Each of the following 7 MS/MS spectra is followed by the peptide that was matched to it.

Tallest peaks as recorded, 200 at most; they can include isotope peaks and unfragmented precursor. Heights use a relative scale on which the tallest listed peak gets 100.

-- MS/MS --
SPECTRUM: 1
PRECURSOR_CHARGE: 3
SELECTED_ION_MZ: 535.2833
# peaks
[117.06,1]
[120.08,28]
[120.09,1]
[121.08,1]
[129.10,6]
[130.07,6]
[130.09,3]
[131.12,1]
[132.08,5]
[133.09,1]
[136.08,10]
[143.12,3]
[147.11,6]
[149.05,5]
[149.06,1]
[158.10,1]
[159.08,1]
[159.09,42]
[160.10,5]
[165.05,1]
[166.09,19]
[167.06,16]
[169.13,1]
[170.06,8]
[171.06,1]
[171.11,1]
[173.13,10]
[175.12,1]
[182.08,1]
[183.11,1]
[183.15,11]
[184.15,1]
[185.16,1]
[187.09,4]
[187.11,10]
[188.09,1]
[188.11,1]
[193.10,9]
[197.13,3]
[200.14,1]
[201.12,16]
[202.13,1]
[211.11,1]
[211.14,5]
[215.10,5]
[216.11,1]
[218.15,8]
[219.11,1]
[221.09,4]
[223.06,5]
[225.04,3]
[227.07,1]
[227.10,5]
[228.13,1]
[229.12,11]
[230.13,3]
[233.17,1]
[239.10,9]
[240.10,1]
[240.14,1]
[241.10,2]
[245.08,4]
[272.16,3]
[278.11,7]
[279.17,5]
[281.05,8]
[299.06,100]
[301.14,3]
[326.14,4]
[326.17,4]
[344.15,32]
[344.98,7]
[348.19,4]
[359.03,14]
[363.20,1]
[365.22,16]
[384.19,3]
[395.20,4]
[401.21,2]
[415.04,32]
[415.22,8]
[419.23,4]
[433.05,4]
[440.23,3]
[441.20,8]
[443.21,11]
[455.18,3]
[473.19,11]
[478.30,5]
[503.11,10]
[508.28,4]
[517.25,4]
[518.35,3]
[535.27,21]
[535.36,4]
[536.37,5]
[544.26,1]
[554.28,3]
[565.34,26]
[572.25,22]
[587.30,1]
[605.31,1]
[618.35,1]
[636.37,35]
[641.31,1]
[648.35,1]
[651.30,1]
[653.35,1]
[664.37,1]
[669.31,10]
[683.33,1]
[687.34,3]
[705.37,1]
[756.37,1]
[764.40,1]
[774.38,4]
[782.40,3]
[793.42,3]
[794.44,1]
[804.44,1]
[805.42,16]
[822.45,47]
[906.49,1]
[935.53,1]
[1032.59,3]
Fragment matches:
120.08,immonium F
121.08,immonium F iso1
129.10,y1-H2O
130.09,y1-NH3
147.11,y1
159.08,internal AS
159.09,immonium W
160.10,immonium W iso1
183.11,y3^2
183.15,internal PI-CO
184.15,internal PI-CO iso1
187.11,internal DV-CO
188.11,internal DV-CO iso1
200.14,y2-H2O
201.12,a2
202.13,a2 iso1
211.11,b2-H2O
211.14,internal PI
215.10,internal DV
216.11,internal DV iso1
218.15,y2
219.11,internal FA
227.07,internal ED-H2O
227.10,internal EP
229.12,b2
245.08,internal ED
272.16,internal ASL
326.14,b3-H2O
326.17,internal VEP
344.15,b3
348.19,y3-NH3
365.22,y3
415.22,a4
419.23,internal ASLF
441.20,internal DVEP
443.21,b4
473.19,internal EDVE
478.30,y4
508.28,y9-NH3^2
565.34,y5
572.25,b5
618.35,y6-H2O
636.37,y6
641.31,a6
651.30,b6-H2O
669.31,b6
782.40,b7
804.44,y7-H2O
805.42,y7-NH3
822.45,y7
935.53,y8
1032.59,y9
Interpretation: VEDVEPIWASLFAK
How sure: high
Also possible: none in contention
Intensity explained: 53%; Cleavages seen: 12 of 13; Taxon: Sordaria macrospora; Measured neutral mass: 1602.828 Da

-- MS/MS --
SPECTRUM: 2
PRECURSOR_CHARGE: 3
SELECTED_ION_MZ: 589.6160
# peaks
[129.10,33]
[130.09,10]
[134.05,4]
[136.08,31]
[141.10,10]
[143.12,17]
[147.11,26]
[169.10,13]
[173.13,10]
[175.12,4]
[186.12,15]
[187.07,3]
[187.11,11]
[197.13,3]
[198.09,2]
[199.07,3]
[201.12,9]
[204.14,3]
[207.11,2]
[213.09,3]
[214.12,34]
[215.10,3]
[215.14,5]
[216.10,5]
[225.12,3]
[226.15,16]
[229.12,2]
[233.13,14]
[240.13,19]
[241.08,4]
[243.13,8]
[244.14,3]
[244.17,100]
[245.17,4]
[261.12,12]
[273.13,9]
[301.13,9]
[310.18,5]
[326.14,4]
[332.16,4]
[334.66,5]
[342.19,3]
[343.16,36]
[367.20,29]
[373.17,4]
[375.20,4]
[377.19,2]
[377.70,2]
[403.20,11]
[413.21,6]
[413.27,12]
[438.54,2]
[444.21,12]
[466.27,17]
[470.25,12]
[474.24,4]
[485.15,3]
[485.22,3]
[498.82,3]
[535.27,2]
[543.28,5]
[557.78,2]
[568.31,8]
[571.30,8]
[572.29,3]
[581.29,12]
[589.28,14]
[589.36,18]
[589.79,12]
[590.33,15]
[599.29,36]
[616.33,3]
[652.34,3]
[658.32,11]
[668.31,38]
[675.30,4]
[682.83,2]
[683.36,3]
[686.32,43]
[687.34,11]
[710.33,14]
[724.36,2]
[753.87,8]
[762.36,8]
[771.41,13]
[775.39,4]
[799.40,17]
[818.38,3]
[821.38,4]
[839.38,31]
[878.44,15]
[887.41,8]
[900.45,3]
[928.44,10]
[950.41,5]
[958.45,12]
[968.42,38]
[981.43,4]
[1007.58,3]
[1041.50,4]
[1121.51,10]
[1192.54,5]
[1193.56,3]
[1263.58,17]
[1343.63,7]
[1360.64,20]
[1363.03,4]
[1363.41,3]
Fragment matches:
129.10,y1-H2O
130.09,y1-NH3
136.08,immonium Y
147.11,y1
207.11,b4^2
225.12,y4-NH3^2
310.18,y2
334.66,b7-H2O^2
342.19,b3
367.20,y3
466.27,y4
470.25,b5
571.30,a6
581.29,y5
599.29,b6
668.31,b7-H2O
686.32,b7
710.33,y6
771.41,a8
799.40,b8
839.38,y7
900.45,a9
928.44,b9
950.41,y8-H2O
968.42,y8
Interpretation: RNAAGESLEEEDVGYK
How sure: fairly high
Also possible: none in contention
Intensity explained: 38%; Cleavages seen: 13 of 15; Taxon: Sordaria macrospora; Measured neutral mass: 1765.826 Da

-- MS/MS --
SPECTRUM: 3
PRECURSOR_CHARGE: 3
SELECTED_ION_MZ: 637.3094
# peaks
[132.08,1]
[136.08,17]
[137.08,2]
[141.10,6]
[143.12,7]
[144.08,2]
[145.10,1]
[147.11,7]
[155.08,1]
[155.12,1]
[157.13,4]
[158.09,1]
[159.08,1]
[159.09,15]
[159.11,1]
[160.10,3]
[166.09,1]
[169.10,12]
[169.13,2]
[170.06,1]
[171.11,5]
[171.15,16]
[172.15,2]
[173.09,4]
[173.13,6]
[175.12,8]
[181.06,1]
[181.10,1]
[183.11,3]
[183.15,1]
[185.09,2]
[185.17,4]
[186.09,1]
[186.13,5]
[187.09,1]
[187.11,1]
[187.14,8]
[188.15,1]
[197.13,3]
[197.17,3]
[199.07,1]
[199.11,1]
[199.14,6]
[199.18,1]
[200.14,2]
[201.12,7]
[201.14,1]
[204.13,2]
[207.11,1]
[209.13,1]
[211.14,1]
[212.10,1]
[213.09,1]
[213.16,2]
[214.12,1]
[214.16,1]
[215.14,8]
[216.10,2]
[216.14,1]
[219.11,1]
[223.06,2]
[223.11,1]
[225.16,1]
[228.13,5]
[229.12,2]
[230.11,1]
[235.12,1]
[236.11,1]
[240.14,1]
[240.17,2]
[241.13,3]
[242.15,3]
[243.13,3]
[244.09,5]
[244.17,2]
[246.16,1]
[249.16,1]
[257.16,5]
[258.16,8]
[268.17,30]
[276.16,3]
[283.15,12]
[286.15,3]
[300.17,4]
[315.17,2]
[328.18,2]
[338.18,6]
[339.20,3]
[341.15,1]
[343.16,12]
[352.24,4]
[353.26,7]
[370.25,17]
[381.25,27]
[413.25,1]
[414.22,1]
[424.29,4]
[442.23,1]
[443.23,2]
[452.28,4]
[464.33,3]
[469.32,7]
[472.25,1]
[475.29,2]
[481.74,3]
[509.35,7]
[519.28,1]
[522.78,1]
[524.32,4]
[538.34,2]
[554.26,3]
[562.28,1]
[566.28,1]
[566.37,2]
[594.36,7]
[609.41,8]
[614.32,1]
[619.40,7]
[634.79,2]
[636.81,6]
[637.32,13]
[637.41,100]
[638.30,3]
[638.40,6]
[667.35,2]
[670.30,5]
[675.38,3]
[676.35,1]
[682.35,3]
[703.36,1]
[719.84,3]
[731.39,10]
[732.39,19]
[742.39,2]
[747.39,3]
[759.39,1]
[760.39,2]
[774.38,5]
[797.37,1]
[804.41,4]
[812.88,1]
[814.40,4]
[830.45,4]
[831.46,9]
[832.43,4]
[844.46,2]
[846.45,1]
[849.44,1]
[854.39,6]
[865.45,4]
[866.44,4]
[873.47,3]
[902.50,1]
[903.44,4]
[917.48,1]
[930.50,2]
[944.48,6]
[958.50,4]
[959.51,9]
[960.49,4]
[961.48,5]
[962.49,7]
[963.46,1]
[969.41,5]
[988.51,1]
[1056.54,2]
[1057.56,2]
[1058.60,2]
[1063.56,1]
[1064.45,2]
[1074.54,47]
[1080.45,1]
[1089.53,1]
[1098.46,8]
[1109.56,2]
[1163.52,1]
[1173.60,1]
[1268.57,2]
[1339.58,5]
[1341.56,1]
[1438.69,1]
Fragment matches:
136.08,immonium Y
137.08,immonium Y iso1
145.10,a2
147.11,y1
155.08,b2-H2O
159.09,immonium W
160.10,immonium W iso1
173.09,b2
187.09,y3-H2O^2
268.17,b3-H2O
276.16,y2
519.28,y4
634.79,y11^2
670.30,y12^2
682.35,y5
719.84,y13^2
797.37,y6
812.88,y14^2
854.39,y7
969.41,y8
1056.54,b10
1080.45,y9-H2O
1098.46,y9
1268.57,y11
1339.58,y12
Interpretation: ATIWVAGIEDGDYKDEK
How sure: high
Also possible: none in contention
Intensity explained: 16%; Cleavages seen: 13 of 16; Taxon: Sordaria macrospora; Measured neutral mass: 1908.906 Da

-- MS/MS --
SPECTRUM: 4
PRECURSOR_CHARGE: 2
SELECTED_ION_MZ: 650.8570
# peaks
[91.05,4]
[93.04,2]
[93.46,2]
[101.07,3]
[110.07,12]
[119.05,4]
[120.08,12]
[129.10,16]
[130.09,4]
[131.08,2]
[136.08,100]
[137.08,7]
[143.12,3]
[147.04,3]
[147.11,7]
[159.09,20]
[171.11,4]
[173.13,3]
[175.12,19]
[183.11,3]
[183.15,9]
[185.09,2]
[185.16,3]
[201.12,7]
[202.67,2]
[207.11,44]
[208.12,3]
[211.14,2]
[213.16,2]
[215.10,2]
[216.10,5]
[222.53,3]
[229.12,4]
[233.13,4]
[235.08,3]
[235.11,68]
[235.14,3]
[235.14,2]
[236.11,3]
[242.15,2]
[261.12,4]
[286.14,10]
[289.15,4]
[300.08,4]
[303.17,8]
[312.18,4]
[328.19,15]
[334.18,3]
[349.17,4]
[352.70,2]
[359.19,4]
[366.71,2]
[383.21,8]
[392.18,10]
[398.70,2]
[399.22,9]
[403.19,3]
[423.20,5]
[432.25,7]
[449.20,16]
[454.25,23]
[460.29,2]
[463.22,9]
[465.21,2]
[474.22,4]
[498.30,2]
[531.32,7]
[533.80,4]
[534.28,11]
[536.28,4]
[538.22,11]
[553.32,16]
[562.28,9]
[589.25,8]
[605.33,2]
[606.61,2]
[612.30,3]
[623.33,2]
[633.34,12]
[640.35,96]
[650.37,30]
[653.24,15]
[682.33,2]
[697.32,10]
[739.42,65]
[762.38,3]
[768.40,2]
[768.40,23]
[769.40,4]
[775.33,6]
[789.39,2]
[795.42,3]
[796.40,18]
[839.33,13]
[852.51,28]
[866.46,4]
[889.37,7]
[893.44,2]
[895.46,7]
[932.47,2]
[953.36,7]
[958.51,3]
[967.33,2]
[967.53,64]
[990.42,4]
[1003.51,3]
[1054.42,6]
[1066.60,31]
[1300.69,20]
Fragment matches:
110.07,immonium H
136.08,immonium Y
137.08,immonium Y iso1
143.12,internal AV-CO
171.11,internal AV
175.12,y1
185.16,internal LV-CO
201.12,internal DL-CO
207.11,a2
208.12,a2 iso1
213.16,internal LV
215.10,internal VD
229.12,internal DL
235.11,b2
236.11,b2 iso1
242.15,internal VAA
286.14,internal AVD
312.18,y2
328.19,internal VDL
334.18,b3
383.21,y3
449.20,b4
454.25,y4
533.80,y10^2
553.32,y5
562.28,b5
623.33,y6-NH3
640.35,y6
739.42,y7
852.51,y8
967.53,y9
1066.60,y10
Interpretation: YAVDLVSVAAHR
How sure: high
Also possible: none in contention
Intensity explained: 59%; Cleavages seen: 10 of 11; Taxon: Sordaria macrospora; Measured neutral mass: 1299.699 Da

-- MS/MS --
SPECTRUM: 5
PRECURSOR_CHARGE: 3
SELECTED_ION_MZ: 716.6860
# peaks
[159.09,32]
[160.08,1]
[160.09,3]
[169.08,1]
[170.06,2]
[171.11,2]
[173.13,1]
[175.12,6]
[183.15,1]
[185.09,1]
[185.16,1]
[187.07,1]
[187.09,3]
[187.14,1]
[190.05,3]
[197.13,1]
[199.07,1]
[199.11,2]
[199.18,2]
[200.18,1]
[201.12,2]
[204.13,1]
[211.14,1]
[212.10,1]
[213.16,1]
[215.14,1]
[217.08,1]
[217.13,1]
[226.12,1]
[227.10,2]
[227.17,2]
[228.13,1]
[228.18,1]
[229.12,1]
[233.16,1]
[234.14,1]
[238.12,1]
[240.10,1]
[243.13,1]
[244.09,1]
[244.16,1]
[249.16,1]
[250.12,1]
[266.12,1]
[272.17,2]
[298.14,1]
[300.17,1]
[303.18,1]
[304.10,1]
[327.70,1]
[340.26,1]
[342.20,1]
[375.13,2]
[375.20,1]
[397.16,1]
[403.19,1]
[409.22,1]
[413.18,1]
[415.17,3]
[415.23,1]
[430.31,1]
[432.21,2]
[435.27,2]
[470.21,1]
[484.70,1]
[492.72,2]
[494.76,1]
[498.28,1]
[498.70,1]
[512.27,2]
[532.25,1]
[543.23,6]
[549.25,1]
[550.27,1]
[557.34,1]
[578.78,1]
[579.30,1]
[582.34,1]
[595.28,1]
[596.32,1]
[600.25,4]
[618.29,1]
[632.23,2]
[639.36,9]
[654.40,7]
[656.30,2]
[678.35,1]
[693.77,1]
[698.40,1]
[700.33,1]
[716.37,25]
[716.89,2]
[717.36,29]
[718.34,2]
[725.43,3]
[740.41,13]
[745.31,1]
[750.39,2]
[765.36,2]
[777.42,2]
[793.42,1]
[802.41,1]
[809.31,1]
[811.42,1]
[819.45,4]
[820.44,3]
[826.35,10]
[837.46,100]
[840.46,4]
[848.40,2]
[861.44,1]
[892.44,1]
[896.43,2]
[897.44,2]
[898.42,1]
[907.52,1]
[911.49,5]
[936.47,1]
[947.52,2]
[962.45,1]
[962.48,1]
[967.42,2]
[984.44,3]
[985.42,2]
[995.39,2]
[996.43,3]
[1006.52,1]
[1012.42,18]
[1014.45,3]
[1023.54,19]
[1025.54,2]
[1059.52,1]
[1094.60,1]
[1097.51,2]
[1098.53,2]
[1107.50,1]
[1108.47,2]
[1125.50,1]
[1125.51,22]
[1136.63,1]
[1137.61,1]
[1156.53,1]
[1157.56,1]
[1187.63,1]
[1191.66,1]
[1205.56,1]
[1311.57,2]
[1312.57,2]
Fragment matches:
159.09,immonium W
160.09,immonium W iso1
171.11,internal PT-CO
175.12,y1
199.11,internal PT
227.10,internal PE
250.12,a2
266.12,internal HQ
397.16,b3-H2O
403.19,internal PTGF
413.18,internal PEW
415.17,b3
435.27,y3
512.27,y8^2
543.23,b4
550.27,internal PTGFF
582.34,y4
600.25,b5
639.36,y5
656.30,b10^2
740.41,y6
809.31,b7-NH3
819.45,y7-H2O
820.44,y7-NH3
826.35,b7
837.46,y7
995.39,b8-NH3
1006.52,y8-NH3
1012.42,b8
1023.54,y8
1107.50,b9-H2O
1125.51,b9
1136.63,y9
1311.57,b10
Interpretation: NYHQGPEWLWPTGFFLR
How sure: high
Also possible: none in contention
Intensity explained: 59%; Cleavages seen: 12 of 16; Taxon: Sordaria macrospora; Measured neutral mass: 2147.036 Da

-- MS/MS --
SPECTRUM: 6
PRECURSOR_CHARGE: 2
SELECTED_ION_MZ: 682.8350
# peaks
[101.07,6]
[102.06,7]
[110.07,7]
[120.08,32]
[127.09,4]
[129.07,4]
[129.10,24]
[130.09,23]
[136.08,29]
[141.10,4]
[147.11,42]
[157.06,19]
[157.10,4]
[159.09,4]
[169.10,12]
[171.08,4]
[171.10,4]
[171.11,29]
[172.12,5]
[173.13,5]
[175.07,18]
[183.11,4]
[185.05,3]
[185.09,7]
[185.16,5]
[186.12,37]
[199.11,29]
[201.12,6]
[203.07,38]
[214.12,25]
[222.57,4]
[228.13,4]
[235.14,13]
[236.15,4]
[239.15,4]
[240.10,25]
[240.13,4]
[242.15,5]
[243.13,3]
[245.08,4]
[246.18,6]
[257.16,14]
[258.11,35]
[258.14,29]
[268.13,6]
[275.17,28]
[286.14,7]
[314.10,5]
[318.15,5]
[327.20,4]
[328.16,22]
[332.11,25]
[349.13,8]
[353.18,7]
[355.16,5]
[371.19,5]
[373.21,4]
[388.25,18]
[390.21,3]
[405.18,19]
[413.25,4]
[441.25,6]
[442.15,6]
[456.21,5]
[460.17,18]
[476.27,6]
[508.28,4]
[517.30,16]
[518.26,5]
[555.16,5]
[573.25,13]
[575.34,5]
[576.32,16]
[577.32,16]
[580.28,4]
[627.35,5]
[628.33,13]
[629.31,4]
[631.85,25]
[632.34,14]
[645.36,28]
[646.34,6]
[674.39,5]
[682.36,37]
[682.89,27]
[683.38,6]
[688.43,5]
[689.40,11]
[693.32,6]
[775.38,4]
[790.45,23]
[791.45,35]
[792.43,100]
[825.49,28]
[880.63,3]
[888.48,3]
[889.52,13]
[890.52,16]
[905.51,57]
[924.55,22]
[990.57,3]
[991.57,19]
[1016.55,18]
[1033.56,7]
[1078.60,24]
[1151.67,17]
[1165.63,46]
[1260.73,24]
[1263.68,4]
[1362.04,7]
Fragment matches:
101.07,immonium Q
102.06,immonium E
120.08,immonium F
129.10,y1-H2O
130.09,y1-NH3
147.11,y1
175.07,a2
185.05,b2-H2O
203.07,b2
257.16,y2-H2O
258.14,y2-NH3
275.17,y2
314.10,b3-H2O
332.11,b3
388.25,y3
405.18,internal FQE
442.15,b4-H2O
460.17,b4
508.28,y8-H2O^2
517.30,y4
518.26,internal EQLF
573.25,b5
627.35,y5-H2O
628.33,y5-NH3
645.36,y5
792.43,y6
888.48,y7-NH3
905.51,y7
1016.55,y8-NH3
1033.56,y8
Interpretation: SDEQLFQEIQK
How sure: high
Also possible: none in contention
Intensity explained: 40%; Cleavages seen: 9 of 10; Taxon: Sordaria macrospora; Measured neutral mass: 1363.655 Da

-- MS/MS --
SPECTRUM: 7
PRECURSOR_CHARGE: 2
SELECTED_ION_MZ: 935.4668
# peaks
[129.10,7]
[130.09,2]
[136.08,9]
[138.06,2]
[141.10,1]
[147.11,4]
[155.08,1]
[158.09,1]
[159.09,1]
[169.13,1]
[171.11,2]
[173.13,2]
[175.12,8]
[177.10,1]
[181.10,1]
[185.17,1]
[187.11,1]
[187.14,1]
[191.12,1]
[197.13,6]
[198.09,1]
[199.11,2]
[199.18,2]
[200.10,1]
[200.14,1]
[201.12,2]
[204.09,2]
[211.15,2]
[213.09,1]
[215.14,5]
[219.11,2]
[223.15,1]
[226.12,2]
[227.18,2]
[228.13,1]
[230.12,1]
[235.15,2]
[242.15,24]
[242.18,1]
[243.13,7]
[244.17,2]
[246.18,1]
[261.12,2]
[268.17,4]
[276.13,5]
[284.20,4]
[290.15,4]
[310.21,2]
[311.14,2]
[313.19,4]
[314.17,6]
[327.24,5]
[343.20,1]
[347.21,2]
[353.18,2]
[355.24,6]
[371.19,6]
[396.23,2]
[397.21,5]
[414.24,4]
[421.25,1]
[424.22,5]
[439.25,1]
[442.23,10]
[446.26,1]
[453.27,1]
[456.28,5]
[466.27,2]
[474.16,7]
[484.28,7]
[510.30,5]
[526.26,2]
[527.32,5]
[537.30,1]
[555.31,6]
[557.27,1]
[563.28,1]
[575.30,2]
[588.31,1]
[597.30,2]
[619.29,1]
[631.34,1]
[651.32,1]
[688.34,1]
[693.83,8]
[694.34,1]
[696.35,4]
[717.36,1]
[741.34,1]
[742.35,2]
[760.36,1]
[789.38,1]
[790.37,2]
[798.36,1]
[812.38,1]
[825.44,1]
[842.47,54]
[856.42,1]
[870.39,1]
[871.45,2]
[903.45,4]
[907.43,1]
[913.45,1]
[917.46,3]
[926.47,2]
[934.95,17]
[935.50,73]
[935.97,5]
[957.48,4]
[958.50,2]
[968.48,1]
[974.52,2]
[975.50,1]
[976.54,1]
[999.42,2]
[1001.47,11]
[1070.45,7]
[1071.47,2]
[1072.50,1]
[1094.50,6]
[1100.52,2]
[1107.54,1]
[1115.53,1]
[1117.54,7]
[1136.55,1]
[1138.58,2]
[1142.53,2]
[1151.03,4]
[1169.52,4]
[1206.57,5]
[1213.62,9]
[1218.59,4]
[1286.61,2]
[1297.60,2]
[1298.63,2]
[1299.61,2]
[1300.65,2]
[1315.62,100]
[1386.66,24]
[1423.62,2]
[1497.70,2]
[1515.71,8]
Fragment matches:
129.10,y1-H2O
130.09,y1-NH3
147.11,y1
155.08,internal PG
171.11,internal GL
181.10,internal PT-H2O
199.11,internal PT
199.18,internal LL-CO
213.09,internal DP
215.14,internal LE-CO
227.18,internal LL
242.15,b3
243.13,internal LE
246.18,y2
268.17,internal PGL
284.20,internal GLL
314.17,internal LEA
327.24,a4
355.24,b4
397.21,internal PGLE
446.26,y4
456.28,a5
466.27,b5-H2O
474.16,internal PTC[Carbamidomethyl]D
484.28,b5
527.32,a6
537.30,b6-H2O
555.31,b6
575.30,y5
693.83,y13^2
825.44,y8-NH3
842.47,y8
871.45,y16^2
913.45,b9
926.47,parent-H2O^2
957.48,y9
1117.54,y10
1218.59,y11
1297.60,y12-H2O
1315.62,y12
1386.66,y13
1497.70,y14-H2O
1515.71,y14
Interpretation: AGLLEAPTC[Carbamidomethyl]DPGLEEAVK
How sure: high
Also possible: none in contention
Intensity explained: 51%; Cleavages seen: 13 of 17; Taxon: Sordaria macrospora; Measured neutral mass: 1868.919 Da

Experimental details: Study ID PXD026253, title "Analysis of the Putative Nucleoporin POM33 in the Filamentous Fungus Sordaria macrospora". organism=Sordaria macrospora. Peptides were generated by digestion with trypsin. Measurements were performed with Q Exactive HF as the instrument. Fragment m/z values are singly charged equivalents where a charge could be assigned, and as recorded otherwise.